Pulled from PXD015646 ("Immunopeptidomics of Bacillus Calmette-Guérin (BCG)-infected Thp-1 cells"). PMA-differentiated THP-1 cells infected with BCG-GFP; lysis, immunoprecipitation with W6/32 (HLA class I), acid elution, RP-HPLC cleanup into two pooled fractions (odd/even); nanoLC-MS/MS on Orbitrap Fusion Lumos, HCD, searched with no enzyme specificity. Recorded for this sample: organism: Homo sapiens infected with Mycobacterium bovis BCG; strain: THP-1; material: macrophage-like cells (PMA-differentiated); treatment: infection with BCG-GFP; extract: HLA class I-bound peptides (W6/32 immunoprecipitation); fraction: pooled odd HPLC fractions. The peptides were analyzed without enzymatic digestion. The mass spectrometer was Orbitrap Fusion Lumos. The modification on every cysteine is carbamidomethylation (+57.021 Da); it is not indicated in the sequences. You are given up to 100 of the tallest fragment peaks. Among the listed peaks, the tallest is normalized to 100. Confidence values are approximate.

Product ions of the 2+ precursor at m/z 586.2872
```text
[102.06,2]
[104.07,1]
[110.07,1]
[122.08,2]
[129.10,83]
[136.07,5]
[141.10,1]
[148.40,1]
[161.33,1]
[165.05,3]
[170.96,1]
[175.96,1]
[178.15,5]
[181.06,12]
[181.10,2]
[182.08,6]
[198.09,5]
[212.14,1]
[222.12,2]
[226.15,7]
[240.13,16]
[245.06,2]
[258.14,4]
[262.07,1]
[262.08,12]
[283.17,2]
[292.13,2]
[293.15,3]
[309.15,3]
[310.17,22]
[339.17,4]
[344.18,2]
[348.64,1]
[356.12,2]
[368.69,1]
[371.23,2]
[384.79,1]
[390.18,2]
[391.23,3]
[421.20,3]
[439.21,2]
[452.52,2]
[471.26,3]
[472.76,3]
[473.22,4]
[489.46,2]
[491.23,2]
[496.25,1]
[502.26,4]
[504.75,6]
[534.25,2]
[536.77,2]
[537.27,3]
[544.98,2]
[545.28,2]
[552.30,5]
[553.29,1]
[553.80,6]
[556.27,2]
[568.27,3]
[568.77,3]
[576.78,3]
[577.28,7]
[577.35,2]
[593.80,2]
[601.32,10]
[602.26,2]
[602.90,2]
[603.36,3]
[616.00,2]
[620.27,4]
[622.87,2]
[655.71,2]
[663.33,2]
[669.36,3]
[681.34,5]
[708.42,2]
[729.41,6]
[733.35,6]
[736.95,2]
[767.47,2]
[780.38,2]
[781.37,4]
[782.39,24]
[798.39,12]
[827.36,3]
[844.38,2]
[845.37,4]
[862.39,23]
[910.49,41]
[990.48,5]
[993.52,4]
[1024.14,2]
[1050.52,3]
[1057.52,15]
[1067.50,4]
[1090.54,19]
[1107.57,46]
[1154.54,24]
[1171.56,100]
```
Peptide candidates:
#1 NM[Oxidation]KTELEKY - firm, 99%
Modifications: oxidation on M2; Calculated monoisotopic mass: 1170.5591 Da; Mass error: +0.7 ppm; From protein: Ras GTPase-activating-like protein IQGAP1 (IQGAP1, P46940); Position in protein: 184-192; Stretches of unproven order: none
Labelled peaks: Imm-E 102.06, Imm-Y 136.07, y(1) 182.08, b(2)-CH4SO 198.09, b(2)-NH3 245.06, b(2) 262.08, y(2)-NH3 293.15, y(2) 310.17, TEL internal 344.18, LEK internal 371.23, b(3) 390.18, y(3)-H2O 421.20, y(3) 439.21, b(4)-H2O 473.22, b(4) 491.23, y(4) 552.30, b(5)-CH4SO 556.27, p-H2O(2+) 577.28, b(5)-H2O 602.26, b(5) 620.27, y(5)-H2O 663.33, b(6)-CH4SO 669.36, y(5) 681.34, b(6) 733.35, y(6) 782.39, b(7)-CH4SO 798.39, b(7)-H2O 844.38, b(7)-NH3 845.37, b(7) 862.39, y(7) 910.49, b(8) 990.48, y(8)-CH4SO 993.52, y(8) 1057.52, p 1171.56